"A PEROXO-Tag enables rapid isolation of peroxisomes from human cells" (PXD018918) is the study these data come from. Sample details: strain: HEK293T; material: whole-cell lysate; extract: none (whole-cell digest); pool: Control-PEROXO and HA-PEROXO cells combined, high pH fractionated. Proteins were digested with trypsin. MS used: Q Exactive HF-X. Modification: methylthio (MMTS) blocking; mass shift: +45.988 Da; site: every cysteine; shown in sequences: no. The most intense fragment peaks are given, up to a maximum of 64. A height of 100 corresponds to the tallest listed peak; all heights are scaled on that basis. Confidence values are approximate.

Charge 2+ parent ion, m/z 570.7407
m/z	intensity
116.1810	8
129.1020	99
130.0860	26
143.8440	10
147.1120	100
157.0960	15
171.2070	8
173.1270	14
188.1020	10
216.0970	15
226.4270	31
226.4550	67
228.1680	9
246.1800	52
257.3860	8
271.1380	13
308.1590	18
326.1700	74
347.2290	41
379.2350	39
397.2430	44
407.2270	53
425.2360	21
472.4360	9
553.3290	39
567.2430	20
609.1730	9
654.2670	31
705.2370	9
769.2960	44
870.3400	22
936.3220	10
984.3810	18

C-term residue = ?
Arginine, written R.

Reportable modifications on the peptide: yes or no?
No, none.

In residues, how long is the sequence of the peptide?
11 residues in total.

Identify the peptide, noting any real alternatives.
1. GVNTDSGSVCR (confidence 99%)

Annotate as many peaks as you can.
567.2430 [y5]; 654.2670 [y6 +S]; 769.2960 [y7 +D]; 870.3400 [y8 +T]; 984.3810 [y9 +N]; 157.0960 [b2 +GV]; 271.1380 [b3 +N]; 129.1020 [a2]

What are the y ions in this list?
y5, y6, y7, y8 and y9.

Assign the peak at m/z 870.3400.
m/z 870.3400 is assigned as y8, that is, the last 8 residues (TDSGSVCR), charge 1+.

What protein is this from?
Xaa-Pro dipeptidase (PEPD, P12955), residues 149 to 159.

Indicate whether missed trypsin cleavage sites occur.
Missed sites: 0.